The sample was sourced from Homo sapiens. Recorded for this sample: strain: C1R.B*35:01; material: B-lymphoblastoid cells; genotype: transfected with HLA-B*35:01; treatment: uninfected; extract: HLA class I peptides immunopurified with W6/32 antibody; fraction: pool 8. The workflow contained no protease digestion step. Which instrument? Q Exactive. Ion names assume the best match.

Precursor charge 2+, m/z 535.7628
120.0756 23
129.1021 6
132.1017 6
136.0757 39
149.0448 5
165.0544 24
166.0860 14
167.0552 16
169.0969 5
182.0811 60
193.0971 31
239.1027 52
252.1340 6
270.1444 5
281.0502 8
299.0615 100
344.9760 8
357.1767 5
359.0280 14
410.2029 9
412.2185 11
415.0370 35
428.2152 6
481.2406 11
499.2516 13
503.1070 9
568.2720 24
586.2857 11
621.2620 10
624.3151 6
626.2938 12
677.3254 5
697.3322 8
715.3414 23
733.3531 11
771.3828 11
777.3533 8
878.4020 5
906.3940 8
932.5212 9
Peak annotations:
imm(Y) 136.0757
y1+ 182.0811
y2+ 239.1027
int(PAT-H2O) 252.1340
int(PAT) 270.1444
b4+ 357.1767
b5-H2O+ 410.2029
int(PATAA) 412.2185
b5+ 428.2152
b6-H2O+ 481.2406
b6+ 499.2516
b7-H2O+ 568.2720
b7+ 586.2857
b8-H2O+ 715.3414
b8+ 733.3531
Proposed peptide: SPATAASFVGY (near certain)
Modified residues: none
Mass error: +2.8 ppm
Intensity explained: 43%
Source protein: RNA-binding protein 38 (RBM38, Q9H0Z9)
Position in protein: 195-205
Organism: Homo sapiens
Measured neutral mass: 1069.511 Da
Residues whose order the peaks leave open: S1-T4